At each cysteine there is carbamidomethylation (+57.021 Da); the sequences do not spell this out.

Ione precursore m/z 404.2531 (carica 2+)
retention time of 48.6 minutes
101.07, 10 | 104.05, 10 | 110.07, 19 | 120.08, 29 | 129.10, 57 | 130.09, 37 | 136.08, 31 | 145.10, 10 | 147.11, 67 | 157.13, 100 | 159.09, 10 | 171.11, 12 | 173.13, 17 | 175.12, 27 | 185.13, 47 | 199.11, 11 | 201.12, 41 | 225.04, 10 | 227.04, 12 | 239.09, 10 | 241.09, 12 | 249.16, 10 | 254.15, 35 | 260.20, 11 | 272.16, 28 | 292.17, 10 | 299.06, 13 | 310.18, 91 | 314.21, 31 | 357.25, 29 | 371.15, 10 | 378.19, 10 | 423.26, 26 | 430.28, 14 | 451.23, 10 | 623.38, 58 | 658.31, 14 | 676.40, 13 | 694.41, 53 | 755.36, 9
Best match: LASLLYK
Estimated probability: 0.99
Modified residues: none; Monoisotopic mass: 806.4902 Da; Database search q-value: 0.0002; Taxon: Chlamydomonas reinhardtii
Matched peaks:
129.10	y1-H2O
130.09	y1-NH3
136.08	imm. Y
147.11	y1
157.13	a2
173.13	internal-SL-CO
185.13	b2
201.12	internal-SL
254.15	b3-H2O
272.16	b3
292.17	y2-H2O
310.18	y2
314.21	internal-SLL
423.26	y3
623.38	y5
676.40	y6-H2O
694.41	y6

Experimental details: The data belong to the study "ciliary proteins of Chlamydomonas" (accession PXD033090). The sample was prepared from Chlamydomonas reinhardtii. Recorded for this sample: strain: 21gr (CC-1690, mt+); genotype: wild type; material: cilia. The digestion used trypsin. Data were collected with HCD fragmentation on Q Exactive HF.